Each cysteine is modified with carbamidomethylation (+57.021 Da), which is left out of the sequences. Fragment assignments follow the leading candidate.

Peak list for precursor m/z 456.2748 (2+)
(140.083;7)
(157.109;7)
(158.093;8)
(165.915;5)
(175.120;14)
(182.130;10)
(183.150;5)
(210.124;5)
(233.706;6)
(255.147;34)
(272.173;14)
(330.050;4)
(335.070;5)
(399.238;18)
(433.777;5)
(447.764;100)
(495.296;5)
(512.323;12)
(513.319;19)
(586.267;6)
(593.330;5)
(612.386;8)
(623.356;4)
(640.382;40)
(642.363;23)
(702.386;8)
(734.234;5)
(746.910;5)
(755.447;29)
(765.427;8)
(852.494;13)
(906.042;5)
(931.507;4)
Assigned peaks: 175.120 -> y1; 272.173 -> y2; 513.319 -> y4; 642.363 -> y5; 755.447 -> y6; 399.238 -> b3; 512.323 -> b4; 640.382 -> b5; 157.109 -> y1-H2O; 158.093 -> y1-NH3; 255.147 -> y2-NH3; 495.296 -> b4-NH3; 623.356 -> b5-NH3; 612.386 -> a5; 447.764 -> p-NH3 2+
Interpretation: RIEIQPR
Estimated probability: 99%
Could also be: none
Modifications: none | Theoretical neutral mass: 910.5348 Da | Precursor error: +0.2 ppm | Matched intensity: 75% | Cleavages seen: 6 of 6 | Precursor neutral mass: 910.535 Da | Residues whose order the peaks leave open: none

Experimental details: Species of origin: Trichoplusia ni. Sample details: strain: High Five cells; material: purified recombinant human UBR4/KCMF1/CALM1 complex with copurified insect proteins; extract: HisTrap affinity and size-exclusion purification. Digestion enzyme: trypsin. Note that the data were acquired on Orbitrap Exploris 480 with HCD fragmentation.